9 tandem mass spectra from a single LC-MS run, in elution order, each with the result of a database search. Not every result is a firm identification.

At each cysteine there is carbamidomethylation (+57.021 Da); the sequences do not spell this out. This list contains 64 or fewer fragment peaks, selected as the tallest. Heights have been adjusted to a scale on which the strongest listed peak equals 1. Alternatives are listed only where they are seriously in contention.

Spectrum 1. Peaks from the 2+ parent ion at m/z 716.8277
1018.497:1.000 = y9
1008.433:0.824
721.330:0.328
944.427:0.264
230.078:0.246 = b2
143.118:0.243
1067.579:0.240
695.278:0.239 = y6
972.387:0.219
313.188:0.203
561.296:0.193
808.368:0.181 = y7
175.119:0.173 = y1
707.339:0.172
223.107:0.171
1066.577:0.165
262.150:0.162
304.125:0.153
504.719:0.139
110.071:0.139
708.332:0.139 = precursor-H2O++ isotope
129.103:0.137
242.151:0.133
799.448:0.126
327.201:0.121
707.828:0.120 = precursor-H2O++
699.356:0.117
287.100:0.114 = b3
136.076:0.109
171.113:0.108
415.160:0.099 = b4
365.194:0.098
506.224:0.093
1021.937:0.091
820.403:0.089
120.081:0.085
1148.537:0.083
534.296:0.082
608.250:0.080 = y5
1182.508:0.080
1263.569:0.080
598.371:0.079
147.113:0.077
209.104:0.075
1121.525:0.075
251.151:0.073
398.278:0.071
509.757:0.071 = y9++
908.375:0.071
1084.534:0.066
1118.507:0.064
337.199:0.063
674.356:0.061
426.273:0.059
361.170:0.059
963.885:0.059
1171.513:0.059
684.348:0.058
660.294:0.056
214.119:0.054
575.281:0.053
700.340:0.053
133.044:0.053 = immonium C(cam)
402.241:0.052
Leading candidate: NN[+0.9840]GQPLLSGSECR - moderate / N[+0.9840]NGQPLLSGSECR - very weak

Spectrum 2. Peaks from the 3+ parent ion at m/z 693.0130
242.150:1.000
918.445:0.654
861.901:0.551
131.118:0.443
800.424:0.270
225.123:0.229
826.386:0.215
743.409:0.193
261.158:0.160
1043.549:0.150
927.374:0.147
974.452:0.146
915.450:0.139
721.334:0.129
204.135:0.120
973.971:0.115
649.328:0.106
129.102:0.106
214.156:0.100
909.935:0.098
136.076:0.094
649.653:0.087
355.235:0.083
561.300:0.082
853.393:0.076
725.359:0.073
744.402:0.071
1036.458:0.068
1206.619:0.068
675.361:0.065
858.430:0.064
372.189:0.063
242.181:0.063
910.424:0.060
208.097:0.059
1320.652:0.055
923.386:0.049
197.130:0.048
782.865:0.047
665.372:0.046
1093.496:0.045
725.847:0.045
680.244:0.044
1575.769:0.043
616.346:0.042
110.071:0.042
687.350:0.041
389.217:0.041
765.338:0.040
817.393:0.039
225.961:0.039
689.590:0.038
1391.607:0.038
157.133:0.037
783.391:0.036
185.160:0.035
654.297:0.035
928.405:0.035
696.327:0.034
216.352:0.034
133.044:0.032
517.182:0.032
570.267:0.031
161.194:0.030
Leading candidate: no peptide assigned

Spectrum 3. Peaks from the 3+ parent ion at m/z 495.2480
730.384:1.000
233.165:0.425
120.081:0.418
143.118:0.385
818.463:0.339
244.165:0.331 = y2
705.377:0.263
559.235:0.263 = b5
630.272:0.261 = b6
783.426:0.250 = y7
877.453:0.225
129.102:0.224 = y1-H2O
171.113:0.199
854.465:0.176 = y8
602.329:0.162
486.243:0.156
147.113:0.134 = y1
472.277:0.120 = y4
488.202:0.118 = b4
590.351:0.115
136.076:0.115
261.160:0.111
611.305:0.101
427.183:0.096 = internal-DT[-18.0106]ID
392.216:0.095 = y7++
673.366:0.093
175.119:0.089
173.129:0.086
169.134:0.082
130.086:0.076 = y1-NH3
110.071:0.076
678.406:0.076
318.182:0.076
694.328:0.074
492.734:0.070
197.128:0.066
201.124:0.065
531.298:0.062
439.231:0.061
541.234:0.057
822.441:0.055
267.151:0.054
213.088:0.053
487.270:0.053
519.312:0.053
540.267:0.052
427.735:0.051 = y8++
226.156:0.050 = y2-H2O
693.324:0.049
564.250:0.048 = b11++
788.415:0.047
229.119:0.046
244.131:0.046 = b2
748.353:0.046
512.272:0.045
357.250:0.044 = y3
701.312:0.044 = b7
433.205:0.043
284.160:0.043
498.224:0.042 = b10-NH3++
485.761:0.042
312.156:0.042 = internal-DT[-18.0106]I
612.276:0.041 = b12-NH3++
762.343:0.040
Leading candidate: KDEDAAADT[-18.0106]IDIPK - weak / KDEDAAAD[-18.0106]TIDIPK - very weak

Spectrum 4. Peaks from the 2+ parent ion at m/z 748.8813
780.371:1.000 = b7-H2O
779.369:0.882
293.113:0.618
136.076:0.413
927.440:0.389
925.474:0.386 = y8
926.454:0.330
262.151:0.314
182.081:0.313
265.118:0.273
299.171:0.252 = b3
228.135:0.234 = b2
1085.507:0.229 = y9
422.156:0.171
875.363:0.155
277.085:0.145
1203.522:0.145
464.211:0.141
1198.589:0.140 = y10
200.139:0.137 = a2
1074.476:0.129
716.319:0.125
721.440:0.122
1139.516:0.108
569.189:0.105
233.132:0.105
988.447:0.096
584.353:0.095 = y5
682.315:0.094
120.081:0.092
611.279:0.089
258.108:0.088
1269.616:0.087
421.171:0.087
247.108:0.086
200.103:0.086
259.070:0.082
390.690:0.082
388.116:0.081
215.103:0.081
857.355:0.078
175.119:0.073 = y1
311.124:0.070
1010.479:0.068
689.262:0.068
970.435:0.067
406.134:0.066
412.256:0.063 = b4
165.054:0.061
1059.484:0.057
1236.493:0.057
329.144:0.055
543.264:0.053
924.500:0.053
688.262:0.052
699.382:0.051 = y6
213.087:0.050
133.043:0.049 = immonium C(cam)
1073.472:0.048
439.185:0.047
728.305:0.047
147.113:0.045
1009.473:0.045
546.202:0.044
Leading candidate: NLALCPEN[+0.9840]QAPLR - very strong
Monoisotopic mass: 1495.7453 Da

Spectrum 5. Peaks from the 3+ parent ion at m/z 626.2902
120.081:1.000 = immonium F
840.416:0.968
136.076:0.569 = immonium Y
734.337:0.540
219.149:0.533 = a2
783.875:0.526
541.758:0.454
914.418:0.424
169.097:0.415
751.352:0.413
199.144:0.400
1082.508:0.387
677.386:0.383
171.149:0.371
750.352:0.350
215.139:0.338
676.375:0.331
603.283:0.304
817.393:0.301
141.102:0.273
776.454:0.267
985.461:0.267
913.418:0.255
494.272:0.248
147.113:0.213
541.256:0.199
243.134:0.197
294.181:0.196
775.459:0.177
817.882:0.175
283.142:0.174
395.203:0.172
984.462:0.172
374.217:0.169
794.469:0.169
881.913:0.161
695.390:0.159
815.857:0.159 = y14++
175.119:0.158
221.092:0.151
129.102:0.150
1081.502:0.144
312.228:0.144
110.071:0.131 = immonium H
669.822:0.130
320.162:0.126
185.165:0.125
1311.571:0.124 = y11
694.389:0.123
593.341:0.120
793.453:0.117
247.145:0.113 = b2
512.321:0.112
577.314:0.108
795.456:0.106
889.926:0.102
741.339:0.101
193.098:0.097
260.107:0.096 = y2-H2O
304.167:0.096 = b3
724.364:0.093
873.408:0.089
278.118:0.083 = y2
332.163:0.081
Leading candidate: VFGYVAEESEHHTLQM - weak

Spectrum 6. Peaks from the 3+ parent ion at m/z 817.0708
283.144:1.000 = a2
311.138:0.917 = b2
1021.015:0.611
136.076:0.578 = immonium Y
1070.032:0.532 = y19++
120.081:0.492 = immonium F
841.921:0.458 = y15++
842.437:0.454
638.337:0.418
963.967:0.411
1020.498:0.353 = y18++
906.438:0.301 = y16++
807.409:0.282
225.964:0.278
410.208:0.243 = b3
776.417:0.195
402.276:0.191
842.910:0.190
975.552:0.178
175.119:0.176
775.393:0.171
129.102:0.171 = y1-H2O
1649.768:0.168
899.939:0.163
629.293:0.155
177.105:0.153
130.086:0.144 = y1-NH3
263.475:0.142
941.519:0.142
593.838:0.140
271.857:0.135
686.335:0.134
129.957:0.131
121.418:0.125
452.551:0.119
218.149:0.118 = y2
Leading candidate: FYVLDEPTNHLDMETIEALAK - strong
Monoisotopic mass: 2448.1883 Da

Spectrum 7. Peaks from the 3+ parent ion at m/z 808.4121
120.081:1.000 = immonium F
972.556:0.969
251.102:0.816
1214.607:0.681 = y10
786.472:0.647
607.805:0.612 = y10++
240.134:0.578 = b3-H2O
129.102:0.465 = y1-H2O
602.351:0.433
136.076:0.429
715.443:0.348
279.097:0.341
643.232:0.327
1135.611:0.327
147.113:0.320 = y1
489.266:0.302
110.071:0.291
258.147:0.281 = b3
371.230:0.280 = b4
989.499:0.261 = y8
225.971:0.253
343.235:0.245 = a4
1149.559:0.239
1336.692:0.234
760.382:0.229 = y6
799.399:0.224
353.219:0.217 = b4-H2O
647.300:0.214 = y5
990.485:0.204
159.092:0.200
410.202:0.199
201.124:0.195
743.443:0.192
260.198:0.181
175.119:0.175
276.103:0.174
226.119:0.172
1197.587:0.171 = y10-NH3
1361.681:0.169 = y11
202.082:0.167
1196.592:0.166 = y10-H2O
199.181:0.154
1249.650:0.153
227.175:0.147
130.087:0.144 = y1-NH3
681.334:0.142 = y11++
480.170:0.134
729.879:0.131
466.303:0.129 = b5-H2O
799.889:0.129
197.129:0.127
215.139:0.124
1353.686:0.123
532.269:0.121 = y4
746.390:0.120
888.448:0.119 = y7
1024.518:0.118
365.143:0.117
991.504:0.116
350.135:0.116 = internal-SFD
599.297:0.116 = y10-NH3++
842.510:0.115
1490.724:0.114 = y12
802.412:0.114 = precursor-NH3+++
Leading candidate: GSLIISFDVEFPQTQLDEQQK selected as M+1 - very strong
Monoisotopic mass: 2421.2064 Da

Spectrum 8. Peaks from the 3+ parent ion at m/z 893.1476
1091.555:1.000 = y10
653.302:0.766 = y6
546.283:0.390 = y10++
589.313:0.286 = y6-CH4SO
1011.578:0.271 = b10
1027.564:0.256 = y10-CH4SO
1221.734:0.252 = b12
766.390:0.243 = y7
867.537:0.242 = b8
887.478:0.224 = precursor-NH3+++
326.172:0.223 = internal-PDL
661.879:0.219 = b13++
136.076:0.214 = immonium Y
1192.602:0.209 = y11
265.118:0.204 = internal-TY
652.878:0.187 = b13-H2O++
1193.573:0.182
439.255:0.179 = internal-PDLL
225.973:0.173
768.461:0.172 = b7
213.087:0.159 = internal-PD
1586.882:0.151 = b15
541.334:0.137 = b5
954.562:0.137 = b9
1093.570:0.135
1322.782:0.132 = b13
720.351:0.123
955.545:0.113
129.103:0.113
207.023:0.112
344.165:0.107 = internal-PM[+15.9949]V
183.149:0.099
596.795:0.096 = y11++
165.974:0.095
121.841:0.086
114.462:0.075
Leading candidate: KADIINIVSGPITYTPDLLPM[+15.9949]VGPH - strong
Monoisotopic mass: 2676.4197 Da | Protein match: Dimethylglycine dehydrogenase, mitochondrial (DMGDH, A0A2U9B9R3)

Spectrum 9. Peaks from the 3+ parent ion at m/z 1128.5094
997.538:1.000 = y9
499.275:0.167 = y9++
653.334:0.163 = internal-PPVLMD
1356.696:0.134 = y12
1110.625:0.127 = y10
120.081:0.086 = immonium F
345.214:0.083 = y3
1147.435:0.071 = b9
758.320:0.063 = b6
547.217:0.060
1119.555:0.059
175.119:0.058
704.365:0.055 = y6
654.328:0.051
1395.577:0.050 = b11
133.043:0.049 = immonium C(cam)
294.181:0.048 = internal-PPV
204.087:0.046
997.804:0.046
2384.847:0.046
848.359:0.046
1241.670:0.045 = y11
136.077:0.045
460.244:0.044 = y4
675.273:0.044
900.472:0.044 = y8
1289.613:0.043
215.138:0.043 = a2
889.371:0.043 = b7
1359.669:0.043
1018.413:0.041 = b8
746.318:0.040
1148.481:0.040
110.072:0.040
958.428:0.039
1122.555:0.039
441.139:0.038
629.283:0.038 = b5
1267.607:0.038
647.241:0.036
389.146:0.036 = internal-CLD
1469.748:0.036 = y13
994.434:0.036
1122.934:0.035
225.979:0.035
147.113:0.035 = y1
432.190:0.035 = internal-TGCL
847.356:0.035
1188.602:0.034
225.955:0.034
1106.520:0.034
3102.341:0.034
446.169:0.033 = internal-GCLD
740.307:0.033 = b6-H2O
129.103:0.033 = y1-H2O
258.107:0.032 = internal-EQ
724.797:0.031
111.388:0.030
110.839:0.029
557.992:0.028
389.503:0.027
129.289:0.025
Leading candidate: ELEQEEMEEFTAQTGCLDMLPPVLMDPTK selected as M+2 - moderate / ELEQEEMEEFTAQ[+0.9840]TGCLDMLPPVLMDPTK selected as M+1 - very weak

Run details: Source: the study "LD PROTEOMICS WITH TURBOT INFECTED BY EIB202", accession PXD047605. Organism: Scophthalmus maximus. The sample: material: liver lipid droplets; time: 48 hours post-injection; treatment: PBS injection (control). Peptides were produced with trypsin as the protease. Acquisition details: instrument Q Exactive HF, fragmentation HCD.